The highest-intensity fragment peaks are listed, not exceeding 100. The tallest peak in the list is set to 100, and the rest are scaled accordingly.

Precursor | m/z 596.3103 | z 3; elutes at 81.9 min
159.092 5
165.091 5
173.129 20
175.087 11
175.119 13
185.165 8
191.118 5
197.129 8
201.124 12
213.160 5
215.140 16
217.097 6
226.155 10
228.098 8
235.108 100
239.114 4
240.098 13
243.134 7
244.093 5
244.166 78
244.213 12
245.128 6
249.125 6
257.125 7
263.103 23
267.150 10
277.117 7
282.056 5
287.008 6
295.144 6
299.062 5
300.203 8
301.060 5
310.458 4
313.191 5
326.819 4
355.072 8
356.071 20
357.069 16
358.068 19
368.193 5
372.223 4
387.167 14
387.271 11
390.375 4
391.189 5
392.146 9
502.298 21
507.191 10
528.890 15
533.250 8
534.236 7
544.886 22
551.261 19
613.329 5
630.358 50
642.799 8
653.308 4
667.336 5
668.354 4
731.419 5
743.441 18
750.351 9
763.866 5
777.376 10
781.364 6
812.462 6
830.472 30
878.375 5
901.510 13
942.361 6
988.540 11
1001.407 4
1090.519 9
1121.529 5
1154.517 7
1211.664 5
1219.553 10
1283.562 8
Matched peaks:
| m/z | ion |
|---|---|
| 175.12 | y1 +R |
| 387.27 | y3 +IV |
| 502.30 | y4 +D |
| 630.36 | y5 +Q |
| 743.44 | y6 +L |
| 372.22 | y6++ |
| 830.47 | y7 +S |
| 901.51 | y8 +A |
| 988.54 | y9 +S |
| 257.13 | b2 +QQ |
| 551.26 | b4 +FF |
| 613.33 | y5-NH3 |
| 812.46 | y7-H2O |
| 239.11 | b2-H2O |
| 240.10 | b2-NH3 |
| 387.17 | b3-NH3 |
| 533.25 | b4-H2O |
| 534.24 | b4-NH3 |
| 781.36 | b6-H2O |
Hits:
1. QQFFFTSASLQDIVR [99%]
Mods: none
Formula: C82H123N21O24
Explained intensity: 28%
Bond coverage: 10 of 14
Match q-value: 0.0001
From protein: Alpha-1,4 glucan phosphorylase (EHI_096830, C4LWJ2)
Organism: Entamoeba histolytica
Measured neutral mass: 1785.909 Da
Stretches of unproven order: F5-T6, I13-V14

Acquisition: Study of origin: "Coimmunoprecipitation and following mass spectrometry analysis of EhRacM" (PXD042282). Species of origin: Entamoeba histolytica HM-1:IMSS. The study asks which proteins bind the Rho small GTPase EhRacM, a negative regulator of macropinocytosis in Entamoeba histolytica. HA-tagged EhRacM and an empty HA vector (mock) were expressed in trophozoites, crosslinked, and immunoprecipitated with anti-HA. Three independent co-IP pairs were analysed by shotgun proteomics. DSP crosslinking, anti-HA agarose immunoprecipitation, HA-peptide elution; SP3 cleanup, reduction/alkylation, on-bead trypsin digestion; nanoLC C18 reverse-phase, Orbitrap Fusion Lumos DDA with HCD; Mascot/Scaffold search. Sample details: strain: HM-1:IMSS; material: trophozoites; genotype: HA-EhRacM overexpression; treatment: DSP crosslinking; medium: BIS medium; extract: anti-HA co-immunoprecipitation eluate. enzyme=trypsin. Acquisition instrument: Orbitrap Fusion Lumos.